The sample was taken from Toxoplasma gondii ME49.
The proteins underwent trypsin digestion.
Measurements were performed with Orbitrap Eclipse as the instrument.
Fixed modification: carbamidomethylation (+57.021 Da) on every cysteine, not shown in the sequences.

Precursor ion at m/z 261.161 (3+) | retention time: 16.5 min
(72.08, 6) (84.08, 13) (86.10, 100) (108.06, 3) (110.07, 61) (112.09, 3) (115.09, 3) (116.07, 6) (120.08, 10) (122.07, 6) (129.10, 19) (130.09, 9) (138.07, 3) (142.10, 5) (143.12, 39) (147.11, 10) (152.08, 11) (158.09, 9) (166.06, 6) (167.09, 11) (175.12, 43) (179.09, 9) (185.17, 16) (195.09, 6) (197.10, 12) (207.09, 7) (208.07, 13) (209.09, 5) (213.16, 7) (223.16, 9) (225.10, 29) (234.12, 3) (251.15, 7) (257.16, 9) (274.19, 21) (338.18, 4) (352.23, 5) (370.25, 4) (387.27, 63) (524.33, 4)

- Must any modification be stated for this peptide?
  Modifications to report: none.

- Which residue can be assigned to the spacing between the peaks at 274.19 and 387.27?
  Taking the difference yields 113.08, in agreement with leucine or isoleucine (L/I), residue mass 113.08.

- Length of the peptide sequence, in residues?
  Number of residues: 7.

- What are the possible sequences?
  GLSHLVR 0.95

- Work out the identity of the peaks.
  175.12 (y_1); 274.19 (y_2); 387.27 (y_3); 524.33 (y_4); 158.09 (y_1-NH3); 257.16 (y_2-NH3); 370.25 (y_3-NH3); 143.12 (a_2); 185.17 (internal LV-CO); 197.10 (internal SH-CO); 207.09 (internal SH-H2O); 213.16 (internal LV); 223.16 (internal HL-CO); 225.10 (internal SH); 251.15 (internal HL); 338.18 (internal LSH); 72.08 (V immonium); 86.10 (L/I immonium); 110.07 (H immonium); 112.09 (R-NH3 immonium)

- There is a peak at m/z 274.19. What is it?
  Assignment for m/z 274.19: y_2, i.e. the last 2 residues (VR), charge 1+.

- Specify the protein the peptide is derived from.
  Rhoptry protein ROP15 (ROP15, S8GHP7), residues 254 to 260.

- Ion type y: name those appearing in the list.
  y1, y2, y3 and y4.